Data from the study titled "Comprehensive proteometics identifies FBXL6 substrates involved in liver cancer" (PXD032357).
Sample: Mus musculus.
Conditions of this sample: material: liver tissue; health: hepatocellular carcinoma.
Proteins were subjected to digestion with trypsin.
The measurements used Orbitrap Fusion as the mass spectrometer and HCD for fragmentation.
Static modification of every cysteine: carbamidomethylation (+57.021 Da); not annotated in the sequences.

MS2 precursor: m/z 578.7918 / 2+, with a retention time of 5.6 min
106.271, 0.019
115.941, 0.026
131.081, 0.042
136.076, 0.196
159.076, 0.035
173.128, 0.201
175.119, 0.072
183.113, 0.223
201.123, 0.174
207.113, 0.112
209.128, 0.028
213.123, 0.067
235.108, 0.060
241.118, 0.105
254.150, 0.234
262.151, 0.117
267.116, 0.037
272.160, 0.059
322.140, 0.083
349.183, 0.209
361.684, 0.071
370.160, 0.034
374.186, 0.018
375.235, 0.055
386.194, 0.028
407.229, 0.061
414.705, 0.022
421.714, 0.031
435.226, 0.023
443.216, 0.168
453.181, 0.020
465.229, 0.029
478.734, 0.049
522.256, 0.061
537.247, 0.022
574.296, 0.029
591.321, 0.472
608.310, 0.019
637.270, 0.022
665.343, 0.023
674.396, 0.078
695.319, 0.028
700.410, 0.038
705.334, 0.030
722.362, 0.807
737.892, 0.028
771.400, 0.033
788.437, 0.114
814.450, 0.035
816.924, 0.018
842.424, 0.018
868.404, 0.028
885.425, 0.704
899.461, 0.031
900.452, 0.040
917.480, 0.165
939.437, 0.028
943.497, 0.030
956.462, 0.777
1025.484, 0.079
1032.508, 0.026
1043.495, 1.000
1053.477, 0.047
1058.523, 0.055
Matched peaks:
131.081 internal SA-CO
136.076 Y immonium
159.076 internal SA
173.128 a(2)
175.119 y(1)
183.113 b(2)-H2O
201.123 b(2)
207.113 internal AY-CO
235.108 internal AY
254.150 b(3)-H2O
262.151 y(2)
272.160 b(3)
322.140 internal SAY
349.183 y(3)
361.684 y(5)++
374.186 internal MK[GG]
407.229 a(4)
435.226 b(4)
443.216 y(6)++
453.181 internal SAYM
478.734 y(7)++
522.256 y(8)++
537.247 internal YMK[GG]
574.296 y(4)-NH3
591.321 y(4)
705.334 y(5)-NH3
722.362 y(5)
868.404 y(6)-NH3
885.425 y(6)
939.437 y(7)-NH3
956.462 y(7)
1025.484 y(8)-H2O
1043.495 y(8)
Putative IDs: {"ISAYMK[GG]SSR": "99%"}
Modifications: a diglycine remnant of ubiquitin on K6; Molecular formula: C48H81N15O16S; Precursor mass error: -1.4 ppm; Bond coverage: 8 of 8; Observed mass: 1155.569 Da; Stretches of unproven order: none